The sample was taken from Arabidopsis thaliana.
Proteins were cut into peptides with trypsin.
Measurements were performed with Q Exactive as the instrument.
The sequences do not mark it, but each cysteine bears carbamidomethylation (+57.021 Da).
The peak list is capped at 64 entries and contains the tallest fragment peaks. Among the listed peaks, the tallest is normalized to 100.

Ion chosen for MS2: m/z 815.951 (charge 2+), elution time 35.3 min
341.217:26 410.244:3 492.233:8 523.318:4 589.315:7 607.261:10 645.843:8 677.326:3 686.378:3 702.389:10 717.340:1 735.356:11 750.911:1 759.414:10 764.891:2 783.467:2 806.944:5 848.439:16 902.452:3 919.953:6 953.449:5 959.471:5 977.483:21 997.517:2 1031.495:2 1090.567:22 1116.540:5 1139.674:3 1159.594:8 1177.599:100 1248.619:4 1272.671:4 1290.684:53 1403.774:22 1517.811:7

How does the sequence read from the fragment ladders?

The precursor appears at m/z 815.951 with charge 2+; its neutral mass is 1629.887 Da.

y ions read from the C-terminal end; the starting point is water plus a proton (19.018):
y 492.233: +473.215 = an unresolved gap
y 607.261: +115.028 = D
y 735.356: +128.095 = K
y 848.439: +113.083 = L/I
y 977.483: +129.044 = E
y 1090.567: +113.084 = L/I
y 1177.599: +87.032 = S
y 1290.684: +113.085 = L/I
y 1403.774: +113.090 = L/I
y 1517.811: +114.037 = N
Going from the last y ion to the whole peptide (MH+): 113.08 = L/I

b series, N-terminal end first, starting from the mass of a proton (1.007):
b 341.217: +340.210 = an unresolved gap
b 783.467: +442.250 = an unresolved gap
b 1139.674: +356.207 = an unresolved gap
Step from the last b ion to MH+ less water: 473.21 = an unresolved gap

The steps fix LNLLSLELKD{473.215}, where a mass stands for residues that they leave open. I and L are not distinguished.

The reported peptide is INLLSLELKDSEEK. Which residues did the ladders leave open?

473.215 Da is SEEK, whose residues add up to 473.212.
Total: 1629.883 Da calculated, 1629.887 Da from the precursor.

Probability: 99%
Peak identities: 341.217 = b3 | 492.233 = y4 | 607.261 = y5 | 645.843 = y11(2+) | 702.389 = y12(2+) | 717.340 = y6-H2O | 735.356 = y6 | 759.414 = y13(2+) | 783.467 = b7 | 806.944 = p-H2O(2+) | 848.439 = y7 | 959.471 = y8-H2O | 977.483 = y8 | 1090.567 = y9 | 1139.674 = b10 | 1159.594 = y10-H2O | 1177.599 = y10 | 1272.671 = y11-H2O | 1290.684 = y11 | 1403.774 = y12 | 1517.811 = y13